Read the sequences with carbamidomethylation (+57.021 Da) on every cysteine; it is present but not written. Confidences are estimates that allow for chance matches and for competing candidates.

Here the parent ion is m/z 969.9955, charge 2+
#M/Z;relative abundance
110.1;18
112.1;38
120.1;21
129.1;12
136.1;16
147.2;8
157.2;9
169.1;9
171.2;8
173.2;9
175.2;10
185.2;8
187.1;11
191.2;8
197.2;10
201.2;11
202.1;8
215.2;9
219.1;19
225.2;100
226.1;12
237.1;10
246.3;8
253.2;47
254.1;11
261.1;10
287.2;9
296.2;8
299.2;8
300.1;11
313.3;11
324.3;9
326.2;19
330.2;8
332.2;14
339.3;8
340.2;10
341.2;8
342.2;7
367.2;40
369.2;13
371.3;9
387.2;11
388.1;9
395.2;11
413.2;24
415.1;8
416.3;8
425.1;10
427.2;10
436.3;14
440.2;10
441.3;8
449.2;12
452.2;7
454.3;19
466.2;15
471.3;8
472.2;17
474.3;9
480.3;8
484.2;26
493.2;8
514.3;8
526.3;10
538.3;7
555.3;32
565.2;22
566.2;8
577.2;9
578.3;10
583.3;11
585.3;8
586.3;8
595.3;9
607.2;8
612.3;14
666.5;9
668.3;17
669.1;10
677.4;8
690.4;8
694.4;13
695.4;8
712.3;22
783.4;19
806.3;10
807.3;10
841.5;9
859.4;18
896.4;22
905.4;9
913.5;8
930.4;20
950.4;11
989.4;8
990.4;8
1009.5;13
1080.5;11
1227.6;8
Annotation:
| m/z | ion |
|---|---|
| 326.2 | y3 +HVA |
| 413.2 | y4 +S |
| 484.2 | y5 +A |
| 555.3 | y6 +A |
| 668.3 | y7 +I |
| 783.4 | y8 +D |
| 896.4 | y9 +L |
| 1009.5 | y10 +L |
| 1080.5 | y11 +A |
| 1227.6 | y12 +M[Oxidation] |
| 253.2 | b2 +[Delta:H(2)C(2)]-LL |
| 367.2 | b3 +N |
| 454.3 | b4 +S |
| 583.3 | b5 +E |
| 712.3 | b6 +E |
| 859.4 | b7 +M[Oxidation] |
| 930.4 | b8 +A |
| 171.2 | y2-H2O |
| 395.2 | y4-H2O |
| 466.2 | y5-H2O |
| 538.3 | y6-NH3 |
| 436.3 | b4-H2O |
| 565.2 | b5-H2O |
| 841.5 | b7-H2O |
| 913.5 | b8-NH3 |
| 112.1 | a1 |
| 225.2 | a2 |
| 339.3 | a3 |
| 110.1 | immonium H |
Best match: [Delta:H(2)C(2)]-LLNSEEM[Oxidation]ALLDIAASHVA
Estimated probability: 0.90
Calculated monoisotopic mass: 1937.9768 Da; Error: -0.2 ppm; Cleavages seen: 14 of 17; Measured neutral mass: 1937.976 Da

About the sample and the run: Sampled organism(s): Salmonella phage SPN3US. Cells pelleted, boiled in SDS buffer, separated on 12% SDS-PAGE, each lane cut into six slices, reduced (TCEP), alkylated (iodoacetamide), trypsin digested in gel; HPLC-ESI-MS/MS on Orbitrap Fusion Lumos. Recorded for this sample: material: cells; medium: M9CA medium with glucose. The peptides result from digestion with trypsin. The instrument used was Orbitrap Fusion Lumos. Fragment m/z values are accurate only to about 0.5.